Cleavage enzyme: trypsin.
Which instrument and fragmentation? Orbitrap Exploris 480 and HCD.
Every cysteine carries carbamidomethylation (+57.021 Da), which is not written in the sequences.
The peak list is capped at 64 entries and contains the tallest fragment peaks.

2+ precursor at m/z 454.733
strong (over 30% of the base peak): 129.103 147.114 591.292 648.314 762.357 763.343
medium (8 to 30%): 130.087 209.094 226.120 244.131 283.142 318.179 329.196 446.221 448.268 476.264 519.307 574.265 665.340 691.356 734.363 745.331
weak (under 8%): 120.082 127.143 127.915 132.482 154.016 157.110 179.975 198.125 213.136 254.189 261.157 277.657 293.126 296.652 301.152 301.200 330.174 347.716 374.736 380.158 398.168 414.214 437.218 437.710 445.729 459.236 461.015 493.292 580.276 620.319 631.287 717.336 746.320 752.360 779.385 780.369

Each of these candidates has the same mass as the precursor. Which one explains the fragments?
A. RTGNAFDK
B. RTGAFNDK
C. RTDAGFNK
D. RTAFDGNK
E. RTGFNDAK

Chosen: D (RTAFDGNK).

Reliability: 99%
Annotation: 120.082 [F immonium] | 129.103 [y1-H2O] | 130.087 [y1-NH3] | 147.114 [y1] | 244.131 [y2-NH3] | 261.157 [y2] | 301.152 [y3-NH3] | 301.200 [a3] | 318.179 [y3] | 329.196 [b3] | 445.729 [precursor-H2O 2+] | 446.221 [precursor-NH3 2+] | 448.268 [a4] | 459.236 [b4-NH3] | 476.264 [b4] | 574.265 [b5-NH3] | 580.276 [y5] | 591.292 [b5] | 620.319 [a6] | 631.287 [b6-NH3] | 648.314 [b6] | 734.363 [a7] | 745.331 [b7-NH3] | 752.360 [y7] | 762.357 [b7]